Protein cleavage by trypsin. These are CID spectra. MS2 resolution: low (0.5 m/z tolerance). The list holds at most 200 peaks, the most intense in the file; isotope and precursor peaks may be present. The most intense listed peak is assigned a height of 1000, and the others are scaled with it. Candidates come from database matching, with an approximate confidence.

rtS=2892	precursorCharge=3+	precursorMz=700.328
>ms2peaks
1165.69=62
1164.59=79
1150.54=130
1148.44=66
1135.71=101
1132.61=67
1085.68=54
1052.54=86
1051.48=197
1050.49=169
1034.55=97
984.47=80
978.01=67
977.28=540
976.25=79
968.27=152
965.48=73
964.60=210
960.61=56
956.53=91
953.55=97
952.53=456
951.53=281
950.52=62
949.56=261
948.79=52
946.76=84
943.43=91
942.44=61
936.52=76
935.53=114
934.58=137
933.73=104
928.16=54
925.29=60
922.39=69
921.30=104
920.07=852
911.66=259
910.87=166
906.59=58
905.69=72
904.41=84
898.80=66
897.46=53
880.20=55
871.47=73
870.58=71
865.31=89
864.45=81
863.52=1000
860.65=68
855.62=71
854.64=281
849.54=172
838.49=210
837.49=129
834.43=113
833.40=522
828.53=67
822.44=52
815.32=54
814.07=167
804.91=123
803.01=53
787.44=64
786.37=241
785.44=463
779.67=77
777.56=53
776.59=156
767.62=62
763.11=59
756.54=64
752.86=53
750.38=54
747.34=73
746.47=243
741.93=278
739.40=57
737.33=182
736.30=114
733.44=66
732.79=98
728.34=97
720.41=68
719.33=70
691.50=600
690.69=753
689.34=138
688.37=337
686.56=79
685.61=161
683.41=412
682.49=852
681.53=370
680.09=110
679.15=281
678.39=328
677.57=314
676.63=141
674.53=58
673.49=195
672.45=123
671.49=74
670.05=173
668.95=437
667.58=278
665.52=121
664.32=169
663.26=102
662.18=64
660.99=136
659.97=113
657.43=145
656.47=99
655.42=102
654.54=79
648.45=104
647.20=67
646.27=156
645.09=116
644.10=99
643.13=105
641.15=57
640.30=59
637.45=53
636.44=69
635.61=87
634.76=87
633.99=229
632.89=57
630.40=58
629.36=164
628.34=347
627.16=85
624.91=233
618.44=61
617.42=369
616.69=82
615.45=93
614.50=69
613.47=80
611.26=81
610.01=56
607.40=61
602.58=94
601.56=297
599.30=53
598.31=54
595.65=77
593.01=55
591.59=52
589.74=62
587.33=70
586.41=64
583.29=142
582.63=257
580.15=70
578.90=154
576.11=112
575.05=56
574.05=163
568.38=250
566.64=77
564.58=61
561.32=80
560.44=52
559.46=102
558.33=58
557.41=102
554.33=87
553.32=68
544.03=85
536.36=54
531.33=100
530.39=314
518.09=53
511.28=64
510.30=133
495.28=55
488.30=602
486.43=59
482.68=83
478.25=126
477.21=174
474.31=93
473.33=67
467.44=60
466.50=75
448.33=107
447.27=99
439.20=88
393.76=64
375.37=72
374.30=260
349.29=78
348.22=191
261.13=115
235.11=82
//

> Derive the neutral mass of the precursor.
It is 2097.962 Da, since (m/z − 1.00728) × 3 gives that value.

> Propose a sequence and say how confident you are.
TREGNDLYGEMSESGVINK (prob. 99%)

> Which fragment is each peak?
mz,ion
863.52,b16++
920.07,b17++
977.28,b18++
833.40,y8
785.44,b14++
617.42,y6
677.57,b12++
530.39,y5
741.93,b13++
949.56,b8
374.30,y3
568.38,b10++
746.47,y7
633.99,b11++
964.60,y9
814.07,b15++
657.43,y12++
1150.54,y11
261.13,y2
834.43,y8 iso1
576.11,y11++
531.33,y5 iso1
965.48,y9 iso1
747.34,y7 iso1
375.37,y3 iso1
473.33,y4
950.52,b8 iso1
618.44,y6 iso1

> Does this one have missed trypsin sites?
Missed cleavage count: 1; located after R2.